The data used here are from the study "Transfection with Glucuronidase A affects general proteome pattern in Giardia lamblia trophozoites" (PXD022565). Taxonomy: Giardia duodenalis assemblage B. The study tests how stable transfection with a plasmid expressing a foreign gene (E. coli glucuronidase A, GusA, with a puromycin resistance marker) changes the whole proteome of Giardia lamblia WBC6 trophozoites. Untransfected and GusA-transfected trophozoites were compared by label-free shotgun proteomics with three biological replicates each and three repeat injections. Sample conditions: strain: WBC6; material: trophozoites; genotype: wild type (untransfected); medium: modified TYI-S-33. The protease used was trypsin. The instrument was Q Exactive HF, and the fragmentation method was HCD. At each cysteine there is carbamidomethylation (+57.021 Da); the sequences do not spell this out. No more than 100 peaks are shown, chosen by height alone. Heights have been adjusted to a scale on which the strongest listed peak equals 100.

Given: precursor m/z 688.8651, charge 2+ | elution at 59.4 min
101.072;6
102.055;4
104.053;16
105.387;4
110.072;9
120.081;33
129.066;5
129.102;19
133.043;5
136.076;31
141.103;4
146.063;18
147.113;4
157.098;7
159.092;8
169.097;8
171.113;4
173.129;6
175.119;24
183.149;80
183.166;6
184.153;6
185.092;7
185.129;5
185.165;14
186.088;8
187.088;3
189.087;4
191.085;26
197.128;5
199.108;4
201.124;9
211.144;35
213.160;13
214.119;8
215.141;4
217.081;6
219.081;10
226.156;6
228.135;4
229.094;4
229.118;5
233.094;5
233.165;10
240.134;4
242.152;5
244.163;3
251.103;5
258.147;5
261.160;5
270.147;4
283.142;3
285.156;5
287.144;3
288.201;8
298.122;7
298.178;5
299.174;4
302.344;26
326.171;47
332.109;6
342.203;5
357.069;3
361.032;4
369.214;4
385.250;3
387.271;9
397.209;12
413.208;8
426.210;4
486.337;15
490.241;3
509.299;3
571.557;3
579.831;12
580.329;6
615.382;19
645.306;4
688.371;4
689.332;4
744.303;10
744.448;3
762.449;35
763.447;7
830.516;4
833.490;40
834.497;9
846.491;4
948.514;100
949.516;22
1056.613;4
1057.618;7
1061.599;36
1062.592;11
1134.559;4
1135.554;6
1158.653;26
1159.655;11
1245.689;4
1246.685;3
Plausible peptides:
- MSPLDAFEVVLR - firm, 99%
Modifications: none
Chemical formula: C62H101N15O18S
Theoretical neutral mass: 1375.7170 Da
Intensity explained: 65%
Cleavages seen: 11 of 11
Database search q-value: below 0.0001
Observed mass: 1375.716 Da
Peak assignments:
* 175.12 = y(1)
* 288.20 = y(2)
* 387.27 = y(3)
* 486.34 = y(4)
* 615.38 = y(5)
* 762.45 = y(6)
* 833.49 = y(7)
* 948.51 = y(8)
* 1061.60 = y(9)
* 1158.65 = y(10)
* 579.83 = y(10)++
* 1245.69 = y(11)
* 219.08 = b(2)
* 744.45 = y(6)-H2O
* 298.12 = b(3)-H2O
* 191.09 = a(2)
* 157.10 = int(SP-CO)
* 183.15 = int(PL-CO)
* 185.09 = int(SP)
* 185.17 = int(VL-CO)
* 201.12 = int(LD-CO)
* 211.14 = int(PL)
* 213.16 = int(VL)
* 229.12 = int(LD)
* 298.18 = int(SPL)
* 326.17 = int(PLD)
* 397.21 = int(PLDA)
* 102.06 = immonium E
* 104.05 = immonium M
* 120.08 = immonium F
* 184.15 = int(PL-CO) M+1
* 580.33 = y(10)++ M+1
* 763.45 = y(6) M+1
* 834.50 = y(7) M+1
* 949.52 = y(8) M+1
* 1159.66 = y(10) M+1
* 1246.69 = y(11) M+1